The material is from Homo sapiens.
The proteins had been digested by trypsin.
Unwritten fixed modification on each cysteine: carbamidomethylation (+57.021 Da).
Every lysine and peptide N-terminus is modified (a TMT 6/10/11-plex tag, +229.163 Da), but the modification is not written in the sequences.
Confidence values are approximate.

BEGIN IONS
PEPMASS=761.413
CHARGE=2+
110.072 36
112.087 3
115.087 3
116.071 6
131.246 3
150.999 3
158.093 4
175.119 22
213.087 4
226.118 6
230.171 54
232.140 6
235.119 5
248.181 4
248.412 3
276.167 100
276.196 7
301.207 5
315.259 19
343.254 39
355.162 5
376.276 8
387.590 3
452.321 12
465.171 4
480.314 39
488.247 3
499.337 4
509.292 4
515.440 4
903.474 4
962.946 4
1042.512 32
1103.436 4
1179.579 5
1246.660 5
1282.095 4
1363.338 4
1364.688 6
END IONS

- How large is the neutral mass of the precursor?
  Multiplying (m/z − 1.00728) by 2 gives a neutral mass of 1520.811 Da.

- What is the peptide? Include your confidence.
  LHPQESLPDTR
P(correct): 98%

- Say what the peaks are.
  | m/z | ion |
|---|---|
| 175.12 | y1 |
| 276.17 | y2 |
| 488.25 | y4 |
| 1042.51 | y9 |
| 1179.58 | y10 |
| 343.25 | b1 |
| 480.31 | b2 |
| 1246.66 | b9 |
| 158.09 | y1-NH3 |
| 315.26 | a1 |
| 452.32 | a2 |
| 213.09 | int PD |
| 226.12 | int PQ |
| 235.12 | int HP |
| 355.16 | int PQE |
| 110.07 | imm(H) |
| 112.09 | imm(R-NH3) |
| 230.17 | cleaved tag |

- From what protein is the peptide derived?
  Cyclin-T1 (CCNT1, O60563), residues 112 to 122.

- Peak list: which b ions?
  b1, b2 and b9.

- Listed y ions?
  y1, y2, y4, y9 and y10.

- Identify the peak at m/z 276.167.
  Assignment for m/z 276.167: y2, i.e. the last 2 residues (TR), charge 1+.